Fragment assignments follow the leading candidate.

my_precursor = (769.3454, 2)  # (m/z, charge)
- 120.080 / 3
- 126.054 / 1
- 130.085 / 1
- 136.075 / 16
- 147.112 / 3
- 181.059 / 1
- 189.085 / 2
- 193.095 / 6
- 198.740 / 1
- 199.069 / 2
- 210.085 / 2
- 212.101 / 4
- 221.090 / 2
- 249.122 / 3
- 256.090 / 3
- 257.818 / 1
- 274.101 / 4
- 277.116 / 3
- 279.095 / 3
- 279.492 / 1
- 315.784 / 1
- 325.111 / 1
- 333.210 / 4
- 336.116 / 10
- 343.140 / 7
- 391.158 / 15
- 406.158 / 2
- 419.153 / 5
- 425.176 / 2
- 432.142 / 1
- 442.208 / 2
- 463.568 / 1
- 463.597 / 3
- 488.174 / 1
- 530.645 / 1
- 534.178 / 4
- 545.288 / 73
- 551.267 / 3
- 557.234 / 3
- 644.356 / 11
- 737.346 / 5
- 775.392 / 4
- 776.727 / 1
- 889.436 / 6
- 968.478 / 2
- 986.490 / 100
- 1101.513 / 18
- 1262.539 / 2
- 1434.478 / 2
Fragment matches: y1-NH3+ (130.085), Y immonium (136.075), y1+ (147.112), a2+ (189.085), internal GY-CO (193.095), b2-H2O+ (199.069), internal PN (212.101), internal GY (221.090), b3-H2O+ (256.090), b3+ (274.101), internal YD (279.095), y3+ (333.210), internal GYD (336.116), internal PNM (343.140), b4-H2O+ (419.153), internal PNMV (442.208), b5-H2O+ (534.178), y5+ (545.288), y10++ (551.267), y6+ (644.356), y7+ (775.392), y8+ (889.436), y9-H2O+ (968.478), y9+ (986.490), y10+ (1101.513)
Match: ESGYDPNMVPDSVK 99%
Mods: none
Formula: C65H100N16O25S
Matched intensity: 83%
Backbone bonds with an ion: 9 of 13
Precursor neutral mass: 1536.676 Da

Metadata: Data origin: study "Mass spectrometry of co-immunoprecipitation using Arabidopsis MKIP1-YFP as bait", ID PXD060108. The sample was obtained from Arabidopsis thaliana. The sample: strain: Col-0; extract: anti-YFP co-immunoprecipitate. The digesting enzyme was trypsin. MS instrument: Q Exactive. Fragments with a clear isotope pattern were recalculated as singly charged ions.